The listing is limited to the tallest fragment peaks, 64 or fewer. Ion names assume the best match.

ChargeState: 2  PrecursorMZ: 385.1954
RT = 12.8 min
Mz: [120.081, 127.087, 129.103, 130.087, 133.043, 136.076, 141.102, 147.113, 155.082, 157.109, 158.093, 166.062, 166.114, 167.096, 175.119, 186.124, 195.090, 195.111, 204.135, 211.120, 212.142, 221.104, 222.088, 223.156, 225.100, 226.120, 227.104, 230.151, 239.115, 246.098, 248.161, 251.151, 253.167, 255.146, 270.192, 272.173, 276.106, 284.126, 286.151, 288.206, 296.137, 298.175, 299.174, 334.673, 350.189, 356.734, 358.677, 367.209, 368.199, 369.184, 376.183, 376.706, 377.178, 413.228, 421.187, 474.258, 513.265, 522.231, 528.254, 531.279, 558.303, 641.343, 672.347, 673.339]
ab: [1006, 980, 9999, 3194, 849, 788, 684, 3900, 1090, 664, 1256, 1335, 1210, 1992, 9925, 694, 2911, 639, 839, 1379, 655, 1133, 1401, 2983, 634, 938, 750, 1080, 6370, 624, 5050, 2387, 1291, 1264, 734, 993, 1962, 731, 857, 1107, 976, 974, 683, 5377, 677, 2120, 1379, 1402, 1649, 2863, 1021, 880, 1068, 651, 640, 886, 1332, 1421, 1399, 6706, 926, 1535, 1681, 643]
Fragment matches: 147.113 (y1 +K) | 248.161 (y2 +T) | 474.258 (y4 +PE) | 531.279 (y5 +G) | 334.673 (y6^2+ +H) | 239.115 (b2 +TH) | 296.137 (b3 +G) | 522.231 (b5 +PE) | 129.103 (y1-18) | 130.087 (y1-17) | 230.151 (y2-18) | 513.265 (y5-18) | 221.104 (b2-18) | 211.120 (a2) | 284.126 (int(GPE)) | 421.187 (int(HGPE))
Possible identities:
* THGPETK [0.98]
Modifications: none | Matched intensity: 43% | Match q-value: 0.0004 | Neutral mass: 768.376 Da | Termini: one end was not made by the enzyme | Stretches of unproven order: P4-E5

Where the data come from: Species of origin: Dicentrarchus labrax. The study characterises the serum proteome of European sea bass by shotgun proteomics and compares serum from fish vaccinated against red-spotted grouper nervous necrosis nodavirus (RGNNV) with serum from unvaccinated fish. Sample conditions: material: blood serum. The protein sample was treated with trypsin for digestion. Instrument | Orbitrap Exploris 480.